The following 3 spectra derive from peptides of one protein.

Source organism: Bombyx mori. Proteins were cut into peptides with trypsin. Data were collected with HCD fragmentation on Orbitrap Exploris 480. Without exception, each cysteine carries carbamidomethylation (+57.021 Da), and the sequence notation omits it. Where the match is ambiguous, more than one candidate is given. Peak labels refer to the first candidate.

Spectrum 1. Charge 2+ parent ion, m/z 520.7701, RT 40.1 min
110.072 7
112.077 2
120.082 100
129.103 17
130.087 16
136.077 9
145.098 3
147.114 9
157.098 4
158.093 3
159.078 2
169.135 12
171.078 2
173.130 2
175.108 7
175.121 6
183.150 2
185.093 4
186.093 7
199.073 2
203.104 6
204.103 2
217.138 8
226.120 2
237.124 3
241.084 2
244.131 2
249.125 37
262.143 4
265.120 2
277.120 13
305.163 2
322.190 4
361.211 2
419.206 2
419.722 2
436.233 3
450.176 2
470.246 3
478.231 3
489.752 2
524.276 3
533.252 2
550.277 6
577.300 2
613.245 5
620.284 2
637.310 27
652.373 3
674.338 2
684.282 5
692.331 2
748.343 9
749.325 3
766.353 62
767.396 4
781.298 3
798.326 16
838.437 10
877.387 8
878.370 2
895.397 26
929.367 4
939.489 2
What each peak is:
y1 +K: 147.114
y2 +D: 262.143
y3 +V: 361.211
y4 +Y: 524.276
y5 +K: 652.373
y6 +D: 767.396
y7 +A: 838.437
y7^2+: 419.722
y8 +T: 939.489
y8^2+: 470.246
b2 +TT: 203.104
y1-18: 129.103
y1-17: 130.087
y2-18: 244.131
b2-18: 185.093
a2: 175.108
imm Y: 136.077
Possible sequences: {"TTADKYVDK": "almost certain"}

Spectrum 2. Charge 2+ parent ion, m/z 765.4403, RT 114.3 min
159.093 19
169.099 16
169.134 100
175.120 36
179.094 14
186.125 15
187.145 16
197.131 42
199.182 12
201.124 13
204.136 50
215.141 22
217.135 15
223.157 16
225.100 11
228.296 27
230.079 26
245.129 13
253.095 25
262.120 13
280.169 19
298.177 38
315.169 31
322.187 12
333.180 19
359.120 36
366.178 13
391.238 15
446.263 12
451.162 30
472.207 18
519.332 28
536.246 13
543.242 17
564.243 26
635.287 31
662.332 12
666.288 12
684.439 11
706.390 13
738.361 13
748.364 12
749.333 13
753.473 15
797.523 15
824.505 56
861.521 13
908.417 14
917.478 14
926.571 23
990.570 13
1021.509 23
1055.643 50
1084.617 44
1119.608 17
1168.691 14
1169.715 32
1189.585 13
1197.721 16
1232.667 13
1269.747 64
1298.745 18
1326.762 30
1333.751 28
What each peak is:
y1 +R: 175.120
y7: 861.521
y8 +E: 990.570
y9 +E: 1119.608
y11 +TL: 1333.751
b2 +PV: 197.131
b3 +T: 298.177
y6-64: 684.439
y7-64: 797.523
y8-64: 926.571
y11-64: 1269.747
b3-18: 280.169
a2: 169.134
Possible sequences: {"PVTLEELM[+15.9949]VLLTR": "almost certain"}

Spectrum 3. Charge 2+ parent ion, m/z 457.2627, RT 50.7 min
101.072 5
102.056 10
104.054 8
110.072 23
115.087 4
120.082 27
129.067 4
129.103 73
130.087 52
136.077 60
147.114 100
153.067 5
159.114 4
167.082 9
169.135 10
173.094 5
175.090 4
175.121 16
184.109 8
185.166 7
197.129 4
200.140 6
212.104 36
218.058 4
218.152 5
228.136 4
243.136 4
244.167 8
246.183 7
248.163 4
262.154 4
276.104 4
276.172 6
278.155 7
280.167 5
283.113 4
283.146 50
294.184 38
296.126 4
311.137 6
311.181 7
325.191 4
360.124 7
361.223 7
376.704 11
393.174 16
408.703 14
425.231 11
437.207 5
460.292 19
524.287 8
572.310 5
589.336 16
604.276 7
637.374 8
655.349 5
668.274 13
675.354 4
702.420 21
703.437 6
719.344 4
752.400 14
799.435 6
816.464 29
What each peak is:
y1 +R: 175.121
y2 +S: 262.154
y3 +V: 361.223
y4 +V: 460.292
y5 +E: 589.336
y6 +L: 702.420
y7 +N: 816.464
b2 +PN: 212.104
b3 +L: 325.191
y5-17: 572.310
y7-17: 799.435
b4-17: 437.207
a2: 184.109
imm E: 102.056
Possible sequences: {"PNLEVVSR": "almost certain"}

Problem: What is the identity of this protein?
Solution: Perilipin (692833, Q2F665).

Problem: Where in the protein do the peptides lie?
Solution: PNLEVVSR (10-17), TTADKYVDK (142-150), PVTLEELMVLLTR (252-264).

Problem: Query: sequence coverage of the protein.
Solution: 30 out of 373 residues (8%).